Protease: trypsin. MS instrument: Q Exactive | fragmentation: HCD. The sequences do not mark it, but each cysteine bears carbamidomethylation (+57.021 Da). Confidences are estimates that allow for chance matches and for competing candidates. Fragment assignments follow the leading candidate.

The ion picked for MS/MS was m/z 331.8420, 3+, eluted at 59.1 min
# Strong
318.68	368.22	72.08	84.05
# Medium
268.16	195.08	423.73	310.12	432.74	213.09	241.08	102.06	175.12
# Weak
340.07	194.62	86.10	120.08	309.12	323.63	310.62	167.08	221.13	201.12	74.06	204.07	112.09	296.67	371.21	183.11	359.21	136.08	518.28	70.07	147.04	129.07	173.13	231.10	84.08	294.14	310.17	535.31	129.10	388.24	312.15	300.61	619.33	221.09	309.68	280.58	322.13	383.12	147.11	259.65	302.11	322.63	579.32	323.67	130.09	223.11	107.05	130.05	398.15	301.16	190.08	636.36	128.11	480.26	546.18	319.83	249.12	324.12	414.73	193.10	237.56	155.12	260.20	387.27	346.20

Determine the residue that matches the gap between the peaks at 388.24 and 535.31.
The residue matching the gap of 147.07 is phenylalanine (F), residue mass 147.07.

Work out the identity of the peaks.
72.08  V immonium
74.06  T immonium
84.05  E-H2O immonium
102.06  a1+
112.09  R-NH3 immonium
120.08  F immonium
173.13  int VT-CO
175.12  y1+
183.11  int VT-H2O
194.62  y3++
201.12  int VT
221.13  int TF-CO
231.10  a2+
241.08  b2-H2O+
249.12  int TF
259.65  y4-NH3++
268.16  y4++
309.68  y5-H2O++
310.17  y5-NH3++
318.68  y5++
359.21  y6-H2O++
368.22  y6++
371.21  y3-NH3+
388.24  y3+
423.73  y7-H2O++
432.74  y7++
518.28  y4-NH3+
535.31  y4+
619.33  y5-NH3+
636.36  y5+

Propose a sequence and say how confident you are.
EEVTFGRR
Estimated confidence: near certain
Also possible: -

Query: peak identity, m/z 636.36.
Identity of m/z 636.36: y5+ - the last 5 residues (TFGRR), charge 1+.

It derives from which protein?
5'-3' exoribonuclease 1 (XRN1, P22147), residues 226 to 233.

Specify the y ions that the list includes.
y1, y3, y4, y5, y6 and y7.